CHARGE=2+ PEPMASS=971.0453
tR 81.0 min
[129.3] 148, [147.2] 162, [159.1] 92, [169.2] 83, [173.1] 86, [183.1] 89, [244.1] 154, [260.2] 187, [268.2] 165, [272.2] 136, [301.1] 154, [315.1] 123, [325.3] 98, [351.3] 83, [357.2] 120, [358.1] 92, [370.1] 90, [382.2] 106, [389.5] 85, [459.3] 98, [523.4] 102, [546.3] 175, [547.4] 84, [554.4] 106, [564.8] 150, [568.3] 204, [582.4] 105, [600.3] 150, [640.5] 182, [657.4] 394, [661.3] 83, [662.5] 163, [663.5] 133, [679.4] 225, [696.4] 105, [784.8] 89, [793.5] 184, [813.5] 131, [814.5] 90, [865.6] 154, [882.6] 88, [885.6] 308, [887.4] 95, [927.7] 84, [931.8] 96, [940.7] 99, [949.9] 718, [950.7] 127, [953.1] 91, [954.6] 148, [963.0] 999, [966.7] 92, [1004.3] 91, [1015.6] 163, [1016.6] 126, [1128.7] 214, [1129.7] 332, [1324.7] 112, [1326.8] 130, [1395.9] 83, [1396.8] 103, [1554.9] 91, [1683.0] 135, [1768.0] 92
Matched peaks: y1 147.2, y2 260.2, y4 459.3, y5 546.3, y8 813.5, b1 173.1, b2 244.1, b3 357.2, b8 1015.6, b9 1128.7, b11 1324.7, b12 1395.9, y1-H2O 129.3, y6-NH3 600.3, y5+i 547.4, b8+i 1016.6
Call: (carb)-EAIPIRYELPVASAQIK (confidence 0.85)
PTMs: carbamylation on the N-terminus
Monoisotopic mass: 1940.0731 Da
Mass error: +1.5 ppm
Explained intensity: 22%
Cleavages seen: 10 of 16
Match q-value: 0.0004
Source protein: 3-phosphoshikimate 1-carboxyvinyltransferase (aroA, B7KZL6)
Protein positions: 163-179
Measured neutral mass: 1940.076 Da

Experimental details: The sample under study is from Methylorubrum extorquens PA1. Experimental condition: strain: PA1; material: bacterial cells. enzyme=trypsin. Instrument and fragmentation method: Orbitrap Fusion, HCD. Expect fragment mass errors of up to 0.5 m/z.